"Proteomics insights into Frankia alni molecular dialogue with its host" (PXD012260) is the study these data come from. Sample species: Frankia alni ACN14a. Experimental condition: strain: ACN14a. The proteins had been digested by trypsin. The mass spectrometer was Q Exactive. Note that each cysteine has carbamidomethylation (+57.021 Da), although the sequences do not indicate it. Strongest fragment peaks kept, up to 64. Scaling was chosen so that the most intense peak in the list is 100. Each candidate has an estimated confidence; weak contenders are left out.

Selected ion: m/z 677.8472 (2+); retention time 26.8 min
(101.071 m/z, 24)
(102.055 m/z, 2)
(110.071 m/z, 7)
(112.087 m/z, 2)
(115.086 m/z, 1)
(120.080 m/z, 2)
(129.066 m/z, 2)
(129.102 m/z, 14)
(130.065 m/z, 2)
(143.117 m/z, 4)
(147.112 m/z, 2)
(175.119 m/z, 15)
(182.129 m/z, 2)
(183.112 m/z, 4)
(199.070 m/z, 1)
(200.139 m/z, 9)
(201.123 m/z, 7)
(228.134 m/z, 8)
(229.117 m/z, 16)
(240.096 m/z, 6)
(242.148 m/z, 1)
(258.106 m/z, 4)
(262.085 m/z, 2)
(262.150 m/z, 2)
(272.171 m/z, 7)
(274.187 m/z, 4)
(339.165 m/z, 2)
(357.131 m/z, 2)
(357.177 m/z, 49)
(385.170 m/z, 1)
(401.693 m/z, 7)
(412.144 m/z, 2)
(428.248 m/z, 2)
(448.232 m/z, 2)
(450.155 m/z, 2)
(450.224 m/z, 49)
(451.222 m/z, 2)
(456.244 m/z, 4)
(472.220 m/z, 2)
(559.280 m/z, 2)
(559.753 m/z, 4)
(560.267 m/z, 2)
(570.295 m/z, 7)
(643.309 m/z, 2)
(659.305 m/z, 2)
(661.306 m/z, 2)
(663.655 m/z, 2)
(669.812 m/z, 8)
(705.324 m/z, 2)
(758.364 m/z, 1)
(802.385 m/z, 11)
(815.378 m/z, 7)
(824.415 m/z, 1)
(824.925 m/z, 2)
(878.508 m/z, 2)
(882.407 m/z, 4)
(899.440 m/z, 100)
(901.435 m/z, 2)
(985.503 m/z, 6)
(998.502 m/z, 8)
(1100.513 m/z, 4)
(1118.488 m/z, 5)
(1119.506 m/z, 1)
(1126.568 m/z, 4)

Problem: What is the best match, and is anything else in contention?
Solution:
1. VEQVPPQEMAAR (strong)

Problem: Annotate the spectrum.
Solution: y1 at 175.12; y4 at 448.23; y6 at 705.32; y7 at 802.39; y7 2+ at 401.69; y8 at 899.44; y8 2+ at 450.22; y9 at 998.50; y10 at 1126.57; b2 at 229.12; b3 at 357.18; b4 at 456.24; y8-NH3 at 882.41; b3-H2O at 339.17; a2 at 201.12; a4 at 428.25; int(QV-CO) at 200.14; int(QV) at 228.13; int(EQ-H2O) at 240.10; int(EQ) at 258.11; immonium Q at 101.07; immonium E at 102.06; immonium R-NH3 at 112.09
Likely interfering peptide: QQDGLGGMPPGGSR (2+, m/z 678.82): y2 at 262.15; y6 at 570.30; y8 at 758.36; y9 at 815.38; y12 at 1100.51